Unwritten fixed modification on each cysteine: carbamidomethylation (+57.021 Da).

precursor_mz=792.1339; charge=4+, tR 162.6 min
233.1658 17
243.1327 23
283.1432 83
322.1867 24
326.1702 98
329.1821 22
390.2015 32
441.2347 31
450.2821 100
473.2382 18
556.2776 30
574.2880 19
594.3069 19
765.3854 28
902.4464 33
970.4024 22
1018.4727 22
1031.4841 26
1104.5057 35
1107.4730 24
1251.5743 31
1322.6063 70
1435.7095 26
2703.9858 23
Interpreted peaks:
- 450.2821: y3 +FRK
- 765.3854: y6 +AED
- 902.4464: y7 +H
- 1104.5057: y9 +SD
- 1251.5743: y10 +F
- 1322.6063: y11 +A
- 1018.4727: y17++
- 1031.4841: b8
- 283.1432: a2
- 243.1327: internal-EI
- 326.1702: internal-PLD
- 441.2347: internal-PTEI
- 473.2382: internal-PLDF
- 574.2880: internal-PLDFT
Proposed sequence: FYPLDFTFVCPTEIIAFSDHAEDFRK (prob. 90%)
PTMs: only the fixed ones
Matched intensity: 72%
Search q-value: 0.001

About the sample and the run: Digestion of the proteins employed trypsin. Acquired on Q Exactive Plus.